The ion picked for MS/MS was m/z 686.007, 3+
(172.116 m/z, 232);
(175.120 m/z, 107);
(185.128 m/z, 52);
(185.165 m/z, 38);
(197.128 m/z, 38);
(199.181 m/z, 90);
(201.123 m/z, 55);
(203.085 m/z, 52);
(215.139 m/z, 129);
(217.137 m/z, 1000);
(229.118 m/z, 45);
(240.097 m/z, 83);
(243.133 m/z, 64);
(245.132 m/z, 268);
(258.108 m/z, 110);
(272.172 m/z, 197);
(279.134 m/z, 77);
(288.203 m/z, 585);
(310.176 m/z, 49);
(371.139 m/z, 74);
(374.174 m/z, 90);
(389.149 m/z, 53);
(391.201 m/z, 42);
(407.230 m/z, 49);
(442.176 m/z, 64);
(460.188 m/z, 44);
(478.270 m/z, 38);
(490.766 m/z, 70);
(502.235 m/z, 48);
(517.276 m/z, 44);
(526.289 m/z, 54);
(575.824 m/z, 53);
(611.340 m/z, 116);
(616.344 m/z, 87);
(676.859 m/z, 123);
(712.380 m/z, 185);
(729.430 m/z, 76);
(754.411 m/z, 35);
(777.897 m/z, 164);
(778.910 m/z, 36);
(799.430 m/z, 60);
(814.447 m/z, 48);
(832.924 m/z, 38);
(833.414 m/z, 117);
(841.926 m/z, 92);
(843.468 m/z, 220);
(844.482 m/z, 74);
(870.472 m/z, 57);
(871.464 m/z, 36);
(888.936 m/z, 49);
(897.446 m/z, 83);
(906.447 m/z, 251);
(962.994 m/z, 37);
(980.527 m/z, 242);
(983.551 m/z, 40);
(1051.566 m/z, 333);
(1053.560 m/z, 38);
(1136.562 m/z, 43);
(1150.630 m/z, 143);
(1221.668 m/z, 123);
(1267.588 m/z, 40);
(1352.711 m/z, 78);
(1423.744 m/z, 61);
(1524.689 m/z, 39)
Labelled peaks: 175.120 is y1 | 288.203 is y2 | 517.276 is y4 | 616.344 is y5 | 729.430 is y6 | 843.468 is y7 | 980.527 is y8 | 490.766 is y8++ | 1051.566 is y9 | 526.289 is y9++ | 1150.630 is y10 | 575.824 is y10++ | 1221.668 is y11 | 611.340 is y11++ | 1352.711 is y12 | 676.859 is y12++ | 1423.744 is y13 | 712.380 is y13++ | 777.897 is y14++ | 841.926 is y15++ | 906.447 is y16++ | 962.994 is y17++ | 245.132 is b2 | 374.174 is b3 | 502.235 is b4 | 832.924 is y15-H2O++ | 833.414 is y15-NH3++ | 897.446 is y16-H2O++ | 217.137 is a2 | 201.123 is int(DI-CO) | 203.085 is int(MA) | 215.139 is int(IE-CO) | 229.118 is int(DI) | 240.097 is int(EQ-H2O) | 243.133 is int(IE) | 258.108 is int(EQ) | 371.139 is int(EQM-H2O) | 389.149 is int(EQM) | 460.188 is int(EQMA)
Putative IDs:
  MIEQMAMAVAHNIVNDIR	99%
Peptide ends: one end was not made by the enzyme | Residues the ladder does not order: N15-D16

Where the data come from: The sample originates from Aquifex aeolicus. Conditions of this sample: strain: VF5; material: cells; medium: SME mineral medium with thiosulfate under H2/CO2; time: late exponential phase; extract: total protein extract (5% SDS), S-Trap digestion. The proteins underwent trypsin digestion. Data were collected with HCD fragmentation on Q Exactive.